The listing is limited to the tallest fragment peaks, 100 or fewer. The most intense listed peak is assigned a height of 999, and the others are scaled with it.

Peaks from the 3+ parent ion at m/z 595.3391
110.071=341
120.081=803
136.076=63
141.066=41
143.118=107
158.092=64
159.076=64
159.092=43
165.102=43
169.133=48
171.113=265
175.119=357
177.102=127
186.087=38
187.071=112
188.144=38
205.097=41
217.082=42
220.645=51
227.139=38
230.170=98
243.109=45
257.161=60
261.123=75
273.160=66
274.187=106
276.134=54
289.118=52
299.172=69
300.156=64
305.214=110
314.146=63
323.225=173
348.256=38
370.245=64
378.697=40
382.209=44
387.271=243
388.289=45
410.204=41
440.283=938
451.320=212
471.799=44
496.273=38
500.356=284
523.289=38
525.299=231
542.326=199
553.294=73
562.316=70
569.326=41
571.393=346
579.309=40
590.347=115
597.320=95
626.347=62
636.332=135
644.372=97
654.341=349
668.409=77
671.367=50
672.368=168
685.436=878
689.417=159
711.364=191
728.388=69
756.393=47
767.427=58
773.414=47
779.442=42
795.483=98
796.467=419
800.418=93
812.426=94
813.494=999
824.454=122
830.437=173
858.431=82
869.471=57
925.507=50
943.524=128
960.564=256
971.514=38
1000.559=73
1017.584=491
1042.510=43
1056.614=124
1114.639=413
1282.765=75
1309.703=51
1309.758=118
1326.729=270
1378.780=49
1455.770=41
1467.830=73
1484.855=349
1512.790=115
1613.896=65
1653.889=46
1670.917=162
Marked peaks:
- 175.119: y1+ +R
- 274.187: y2+ +V
- 387.271: y3+ +L
- 500.356: y4+ +I
- 571.393: y5+ +A
- 685.436: y6+ +N
- 813.494: y7+ +Q
- 960.564: y8+ +F
- 1017.584: y9+ +G
- 767.427: b4+
- 824.454: b5+ +G
- 971.514: b6+ +F
- 158.092: y1-NH3+
- 257.161: y2-NH3+
- 370.245: y3-NH3+
- 668.409: y6-NH3+
- 796.467: y7-NH3+
- 1000.559: y9-NH3+
- 943.524: a6+
- 159.076: internal GE-CO
- 177.102: internal GF-CO
- 186.087: internal NA
- 187.071: internal GE
- 205.097: internal GF
- 243.109: internal QN
- 276.134: internal FQ
- 299.172: internal NAI
- 314.146: internal QNA
- 120.081: imm. F
- 136.076: imm. Y
- 305.214: whole tag
Sequence: [TMTpro]-LGEYGFQNAILVR
Match probability: 0.55
Close rivals: [TMTpro]-LGEYGFQNALIVR (0.40)
Observed mass: 1782.995 Da

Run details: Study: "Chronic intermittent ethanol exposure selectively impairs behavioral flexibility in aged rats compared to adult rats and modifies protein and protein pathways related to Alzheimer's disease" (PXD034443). The biological material was derived from Rattus norvegicus. The sample was digested using trypsin. MS used: Q Exactive HF.